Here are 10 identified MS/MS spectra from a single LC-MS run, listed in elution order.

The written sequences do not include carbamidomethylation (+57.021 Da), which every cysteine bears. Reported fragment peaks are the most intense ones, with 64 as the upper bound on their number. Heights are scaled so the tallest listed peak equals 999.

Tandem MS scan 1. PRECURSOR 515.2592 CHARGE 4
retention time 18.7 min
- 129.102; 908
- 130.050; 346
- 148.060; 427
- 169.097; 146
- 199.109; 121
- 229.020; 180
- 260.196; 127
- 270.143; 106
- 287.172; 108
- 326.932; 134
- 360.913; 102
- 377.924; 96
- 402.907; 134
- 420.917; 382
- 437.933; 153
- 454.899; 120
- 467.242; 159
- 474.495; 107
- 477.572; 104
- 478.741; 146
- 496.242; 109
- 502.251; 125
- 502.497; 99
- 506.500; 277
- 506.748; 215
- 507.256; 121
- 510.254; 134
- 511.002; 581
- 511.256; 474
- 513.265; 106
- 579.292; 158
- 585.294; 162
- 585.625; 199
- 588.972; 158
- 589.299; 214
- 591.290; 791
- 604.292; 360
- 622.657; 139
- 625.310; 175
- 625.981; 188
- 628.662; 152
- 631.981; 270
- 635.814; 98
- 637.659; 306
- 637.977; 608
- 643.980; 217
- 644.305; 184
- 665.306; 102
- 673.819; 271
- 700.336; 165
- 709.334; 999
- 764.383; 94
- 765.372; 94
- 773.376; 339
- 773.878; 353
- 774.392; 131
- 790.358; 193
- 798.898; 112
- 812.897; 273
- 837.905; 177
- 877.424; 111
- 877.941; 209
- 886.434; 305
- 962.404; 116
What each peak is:
y1-H2O 130.050
y1 148.060
b2-NH3 169.097
b3-NH3 270.143
b3 287.172
b5-NH3 496.242
precursor-NH3⁴⁺ 511.002
precursor-NH3⁴⁺ isotope 511.256
b5 513.265
y16³⁺ 591.290
b18³⁺ 637.659
y18³⁺ 643.980
y12-NH3²⁺ 665.306
y12²⁺ 673.819
y13-H2O²⁺ 700.336
y13²⁺ 709.334
y14-H2O²⁺ 764.383
y14²⁺ 773.376
y14²⁺ isotope 773.878
y15²⁺ 837.905
y16-H2O²⁺ 877.424
y16²⁺ 886.434
Match: KGTPEKANERAGLREGSEE, highly likely
PTMs: none | Calculated mass: 2057.0138 Da | Bond coverage: 7 of 18

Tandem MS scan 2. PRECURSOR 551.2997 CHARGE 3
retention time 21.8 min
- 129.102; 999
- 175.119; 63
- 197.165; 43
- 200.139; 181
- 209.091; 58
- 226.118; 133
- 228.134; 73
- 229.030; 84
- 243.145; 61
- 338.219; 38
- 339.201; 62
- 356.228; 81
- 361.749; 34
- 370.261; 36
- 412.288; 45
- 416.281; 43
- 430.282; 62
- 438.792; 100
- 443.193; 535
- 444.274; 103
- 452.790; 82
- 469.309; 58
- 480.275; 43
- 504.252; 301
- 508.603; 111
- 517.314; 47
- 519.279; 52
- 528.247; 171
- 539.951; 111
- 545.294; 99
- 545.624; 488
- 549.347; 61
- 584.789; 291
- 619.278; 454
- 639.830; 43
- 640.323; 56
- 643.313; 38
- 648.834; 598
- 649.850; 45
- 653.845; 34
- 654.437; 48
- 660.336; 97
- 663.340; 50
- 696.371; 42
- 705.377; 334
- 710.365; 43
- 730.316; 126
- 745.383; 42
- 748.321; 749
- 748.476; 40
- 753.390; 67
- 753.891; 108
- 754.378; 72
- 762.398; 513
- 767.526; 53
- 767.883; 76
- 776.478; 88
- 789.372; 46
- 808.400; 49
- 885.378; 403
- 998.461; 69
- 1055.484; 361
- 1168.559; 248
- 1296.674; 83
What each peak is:
y1 175.119
internal NI-CO 200.139
b2-NH3 226.118
internal NI 228.134
b2 243.145
b3-H2O 338.219
b3-NH3 339.201
b3 356.228
internal IKLG 412.288
y7²⁺ 443.193
b8-NH3²⁺ 444.274
b8²⁺ 452.790
internal NIKL 469.309
y4 504.252
y13³⁺ 508.603
b9²⁺ 517.314
y9²⁺ 528.247
precursor-H2O³⁺ 545.294
precursor-NH3³⁺ 545.624
y10²⁺ 584.789
y5 619.278
y11-H2O²⁺ 639.830
y11-NH3²⁺ 640.323
y11²⁺ 648.834
y12-H2O²⁺ 696.371
y12²⁺ 705.377
y6-H2O 730.316
y6 748.321
y13-H2O²⁺ 753.390
y13-NH3²⁺ 753.891
y13²⁺ 762.398
y7 885.378
y8 998.461
y9 1055.484
y10 1168.559
y11 1296.674
Match: KNIKLGIHEDSQNR, almost certain
PTMs: none | Calculated mass: 1650.8802 Da | Bond coverage: 11 of 13

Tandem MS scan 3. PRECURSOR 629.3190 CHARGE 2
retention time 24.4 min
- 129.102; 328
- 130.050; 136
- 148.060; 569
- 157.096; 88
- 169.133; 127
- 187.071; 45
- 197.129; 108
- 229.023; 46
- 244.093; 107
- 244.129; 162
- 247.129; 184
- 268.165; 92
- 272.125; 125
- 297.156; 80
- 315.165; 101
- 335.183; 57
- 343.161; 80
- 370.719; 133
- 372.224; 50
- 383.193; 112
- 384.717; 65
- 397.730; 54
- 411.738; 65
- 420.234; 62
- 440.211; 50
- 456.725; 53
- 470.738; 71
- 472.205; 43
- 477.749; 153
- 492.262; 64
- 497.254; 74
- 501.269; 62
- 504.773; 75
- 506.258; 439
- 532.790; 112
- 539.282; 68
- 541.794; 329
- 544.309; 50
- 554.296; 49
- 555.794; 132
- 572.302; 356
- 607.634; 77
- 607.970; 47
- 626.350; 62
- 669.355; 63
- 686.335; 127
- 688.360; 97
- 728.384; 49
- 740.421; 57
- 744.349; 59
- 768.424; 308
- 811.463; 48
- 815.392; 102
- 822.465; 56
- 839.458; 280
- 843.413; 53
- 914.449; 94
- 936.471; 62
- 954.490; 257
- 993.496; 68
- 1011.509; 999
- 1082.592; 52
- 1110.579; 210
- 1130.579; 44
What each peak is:
internal GV-CO 129.102
y1-H2O 130.050
y1 148.060
internal GV 157.096
internal PV-CO 169.133
internal AD 187.071
internal PV 197.129
internal ADG 244.093
internal KD 244.129
y2 247.129
internal APV 268.165
internal DGV 272.125
b6²⁺ 335.183
internal VADG 343.161
b3 372.224
internal PVAD 383.193
b7²⁺ 384.717
b8²⁺ 420.234
internal PVADG 440.211
y5-H2O 472.205
b9²⁺ 477.749
b10-H2O²⁺ 497.254
b4 501.269
b10²⁺ 506.258
internal PVADGV 539.282
a5 544.309
b5-H2O 554.296
b11²⁺ 555.794
b5 572.302
b6 669.355
y7 686.335
b7 768.424
a8 811.463
b8 839.458
b9-H2O 936.471
b9 954.490
b10-H2O 993.496
b10 1011.509
b11 1110.579
Match: KKDEAPVADGVE, almost certain
PTMs: none | Calculated mass: 1256.6248 Da | Bond coverage: 9 of 11

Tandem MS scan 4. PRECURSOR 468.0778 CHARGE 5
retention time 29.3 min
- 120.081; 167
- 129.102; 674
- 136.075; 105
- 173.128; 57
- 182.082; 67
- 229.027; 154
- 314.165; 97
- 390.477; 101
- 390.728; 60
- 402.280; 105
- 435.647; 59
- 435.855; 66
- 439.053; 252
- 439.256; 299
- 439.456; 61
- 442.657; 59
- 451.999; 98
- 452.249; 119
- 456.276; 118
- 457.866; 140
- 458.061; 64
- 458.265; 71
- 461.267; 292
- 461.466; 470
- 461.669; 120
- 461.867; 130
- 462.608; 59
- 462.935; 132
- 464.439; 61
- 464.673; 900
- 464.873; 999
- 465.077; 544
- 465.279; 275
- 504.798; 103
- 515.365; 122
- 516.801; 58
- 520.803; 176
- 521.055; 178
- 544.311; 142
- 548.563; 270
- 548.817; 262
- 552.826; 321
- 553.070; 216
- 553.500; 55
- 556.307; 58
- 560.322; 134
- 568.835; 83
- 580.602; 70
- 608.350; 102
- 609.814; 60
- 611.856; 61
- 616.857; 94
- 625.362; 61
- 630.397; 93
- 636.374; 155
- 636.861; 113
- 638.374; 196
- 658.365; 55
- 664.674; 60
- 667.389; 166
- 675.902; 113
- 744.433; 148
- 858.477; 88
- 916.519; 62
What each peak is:
b2-H2O²⁺ 120.081
y1-H2O 129.102
y3 402.280
precursor-NH3⁵⁺ 464.673
precursor-NH3⁵⁺ isotope 464.873
precursor-NH3⁵⁺ 2nd isotope 465.077
precursor-NH3⁵⁺ 3rd isotope 465.279
y4 515.365
y9²⁺ 544.311
b11-NH3²⁺ 560.322
b11²⁺ 568.835
b12-NH3²⁺ 616.857
y5 630.397
y11²⁺ 636.374
b13-NH3²⁺ 667.389
b13²⁺ 675.902
y6 744.433
y7 858.477
Match: KQGPRTRVAAAITKNNDLVRK, highly likely
PTMs: none | Calculated mass: 2335.3560 Da | Bond coverage: 9 of 20

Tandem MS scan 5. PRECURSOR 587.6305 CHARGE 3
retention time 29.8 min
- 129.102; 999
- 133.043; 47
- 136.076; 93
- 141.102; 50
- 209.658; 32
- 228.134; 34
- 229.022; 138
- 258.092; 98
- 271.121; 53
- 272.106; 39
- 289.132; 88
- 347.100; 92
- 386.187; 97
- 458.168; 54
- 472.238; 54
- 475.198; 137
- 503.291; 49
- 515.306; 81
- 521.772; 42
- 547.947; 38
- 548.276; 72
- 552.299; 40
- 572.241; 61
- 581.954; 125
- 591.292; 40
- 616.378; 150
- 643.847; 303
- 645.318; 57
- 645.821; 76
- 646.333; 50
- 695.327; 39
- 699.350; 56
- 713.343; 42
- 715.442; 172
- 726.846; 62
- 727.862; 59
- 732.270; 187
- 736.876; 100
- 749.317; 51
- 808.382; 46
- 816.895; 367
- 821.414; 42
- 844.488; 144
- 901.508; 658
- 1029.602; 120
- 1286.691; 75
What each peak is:
C(cam) immonium 133.043
internal VQ 228.134
internal PC 258.092
b2-H2O 271.121
b2-NH3 272.106
b2 289.132
internal CGE 347.100
internal PCK 386.187
b4-NH3 458.168
b4 475.198
y4 503.291
y9²⁺ 515.306
b5 572.241
precursor-NH3³⁺ 581.954
y5 616.378
y11²⁺ 643.847
y6 715.442
b6 732.270
y13²⁺ 736.876
y14-NH3²⁺ 808.382
y14²⁺ 816.895
b14²⁺ 821.414
y7 844.488
y8 901.508
y9 1029.602
y11 1286.691
Match: KCGEPCKGEVLRVQT, almost certain
PTMs: only the fixed ones | Calculated mass: 1759.8709 Da | Bond coverage: 11 of 14

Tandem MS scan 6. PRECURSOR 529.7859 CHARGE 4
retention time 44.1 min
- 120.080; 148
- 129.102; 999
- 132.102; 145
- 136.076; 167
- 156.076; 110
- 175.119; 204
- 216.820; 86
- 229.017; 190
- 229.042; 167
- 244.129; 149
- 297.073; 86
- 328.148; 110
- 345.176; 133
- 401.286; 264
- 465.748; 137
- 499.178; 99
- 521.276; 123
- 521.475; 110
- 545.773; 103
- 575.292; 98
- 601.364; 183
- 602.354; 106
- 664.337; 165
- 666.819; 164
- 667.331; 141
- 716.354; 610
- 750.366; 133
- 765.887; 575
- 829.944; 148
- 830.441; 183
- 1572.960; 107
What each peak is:
y1 175.119
b3-NH3 328.148
b3 345.176
y3 401.286
y5 601.364
y11²⁺ 666.819
y12²⁺ 716.354
y13²⁺ 765.887
y14²⁺ 829.944
y14²⁺ isotope 830.441
Match: KTDIKVVDRDSEEAEIIR, highly likely
PTMs: none | Calculated mass: 2115.1172 Da | Bond coverage: 8 of 17

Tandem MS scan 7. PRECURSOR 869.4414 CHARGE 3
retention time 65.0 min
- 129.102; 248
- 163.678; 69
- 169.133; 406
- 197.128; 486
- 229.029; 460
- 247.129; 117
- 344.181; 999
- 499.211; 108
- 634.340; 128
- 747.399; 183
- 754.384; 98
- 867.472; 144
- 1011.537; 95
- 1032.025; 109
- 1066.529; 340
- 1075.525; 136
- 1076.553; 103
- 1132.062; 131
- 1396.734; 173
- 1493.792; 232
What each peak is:
internal PV-CO 169.133
internal PV 197.128
y2 247.129
y3 344.181
internal PGTQD 499.211
b13²⁺ 634.340
b15²⁺ 747.399
b7 754.384
b8 867.472
b10 1011.537
b21²⁺ 1032.025
b22-H2O²⁺ 1066.529
b22²⁺ 1075.525
b23²⁺ 1132.062
b15 1493.792
Match: KSPICPALSGKGAPEPGTQDASIPVE, highly likely
PTMs: only the fixed ones | Calculated mass: 2605.3058 Da | Bond coverage: 9 of 25

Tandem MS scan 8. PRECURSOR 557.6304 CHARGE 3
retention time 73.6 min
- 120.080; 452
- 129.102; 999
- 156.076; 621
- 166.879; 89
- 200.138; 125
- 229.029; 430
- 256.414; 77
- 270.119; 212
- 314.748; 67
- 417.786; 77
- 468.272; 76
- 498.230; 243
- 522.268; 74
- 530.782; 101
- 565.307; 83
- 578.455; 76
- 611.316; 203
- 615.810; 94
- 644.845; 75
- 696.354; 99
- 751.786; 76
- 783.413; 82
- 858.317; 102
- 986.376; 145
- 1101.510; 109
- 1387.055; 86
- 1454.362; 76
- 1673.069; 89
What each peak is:
F immonium 120.080
y1 156.076
internal AK 200.138
y2 270.119
y4 498.230
b9-NH3²⁺ 522.268
b9²⁺ 530.782
y5 611.316
b11²⁺ 644.845
y9 1101.510
Match: KEIAKLDDFLDLNH, highly likely
PTMs: none | Calculated mass: 1669.8675 Da | Bond coverage: 6 of 13

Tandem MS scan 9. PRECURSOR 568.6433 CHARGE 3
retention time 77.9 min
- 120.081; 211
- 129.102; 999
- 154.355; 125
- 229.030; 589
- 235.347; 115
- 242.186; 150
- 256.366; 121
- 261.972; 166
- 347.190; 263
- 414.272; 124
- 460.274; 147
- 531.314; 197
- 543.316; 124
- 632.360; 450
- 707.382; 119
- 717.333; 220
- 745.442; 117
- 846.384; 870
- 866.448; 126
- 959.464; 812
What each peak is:
internal IK 242.186
y3 347.190
internal TAIK 414.272
y4 460.274
y5 531.314
y6 632.360
y13-H2O²⁺ 707.382
b7 717.333
y7 745.442
b8 846.384
b9 959.464
Match: KGSISEDELITAIKEA, highly likely
PTMs: none | Calculated mass: 1702.8989 Da | Bond coverage: 7 of 15

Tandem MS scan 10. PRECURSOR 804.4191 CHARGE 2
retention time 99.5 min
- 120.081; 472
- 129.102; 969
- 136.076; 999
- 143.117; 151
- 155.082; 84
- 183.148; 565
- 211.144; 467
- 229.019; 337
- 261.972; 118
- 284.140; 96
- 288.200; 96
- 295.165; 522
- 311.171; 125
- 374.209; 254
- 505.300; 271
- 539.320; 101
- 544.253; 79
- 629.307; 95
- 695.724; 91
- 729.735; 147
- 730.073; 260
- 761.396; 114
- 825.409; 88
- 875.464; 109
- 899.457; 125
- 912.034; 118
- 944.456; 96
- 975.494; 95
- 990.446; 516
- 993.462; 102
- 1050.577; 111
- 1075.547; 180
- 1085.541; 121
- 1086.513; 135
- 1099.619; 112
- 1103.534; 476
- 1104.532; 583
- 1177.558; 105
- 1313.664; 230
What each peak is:
F immonium 120.081
Y immonium 136.076
internal IP-CO 183.148
internal IP 211.144
y2 295.165
internal PLY 374.209
y4 505.300
y8-H2O 944.456
b8 990.446
b9-H2O 1085.541
b9-NH3 1086.513
b9 1103.534
b9 isotope 1104.532
b11 1313.664
Match: KLFQEDNDIPLYL, highly likely
PTMs: none | Calculated mass: 1606.8243 Da | Bond coverage: 3 of 12

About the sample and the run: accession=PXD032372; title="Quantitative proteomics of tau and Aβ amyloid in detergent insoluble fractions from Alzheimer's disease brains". The biological source of the sample is Homo sapiens. Recorded for this sample: material: frontal cortex; clinical group: Alzheimer's disease. Protease for the digest: Lys-N. MS2 spectra: HCD, acquired on Orbitrap Eclipse.